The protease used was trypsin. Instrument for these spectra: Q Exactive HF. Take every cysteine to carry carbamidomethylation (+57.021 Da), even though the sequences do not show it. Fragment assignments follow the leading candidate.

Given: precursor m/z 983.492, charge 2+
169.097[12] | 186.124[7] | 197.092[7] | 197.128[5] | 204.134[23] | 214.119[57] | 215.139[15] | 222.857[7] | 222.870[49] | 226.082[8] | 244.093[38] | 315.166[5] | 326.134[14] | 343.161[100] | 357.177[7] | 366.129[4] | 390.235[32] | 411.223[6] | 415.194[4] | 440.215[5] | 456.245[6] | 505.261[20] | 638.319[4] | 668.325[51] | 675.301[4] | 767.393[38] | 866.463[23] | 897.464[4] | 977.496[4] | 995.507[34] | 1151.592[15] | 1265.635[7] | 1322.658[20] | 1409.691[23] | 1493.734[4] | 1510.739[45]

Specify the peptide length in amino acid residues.
It contains 19 residues.

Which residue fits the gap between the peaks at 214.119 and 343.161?
The interval measures 129.042 and matches glutamate (E), residue mass 129.043.

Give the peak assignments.
y2 (204.134), y4 (390.235), y5 (505.261), y6 (668.325), y7 (767.393), y8 (866.463), y9 (995.507), y11 (1151.592), y12 (1265.635), y13 (1322.658), y14 (1409.691), y15 (1510.739), b2 (214.119), b3 (343.161), b4 (456.245), y9-H2O (977.496), b2-NH3 (197.092), b3-NH3 (326.134), a2 (186.124), a3 (315.166), internal IT-H2O (197.128), internal IT (215.139), internal NE-H2O (226.082), internal NE (244.093), internal NEI (357.177), internal YDS (366.129)

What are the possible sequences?
#1 VNEITSGNGVEVVYDSVGK 99%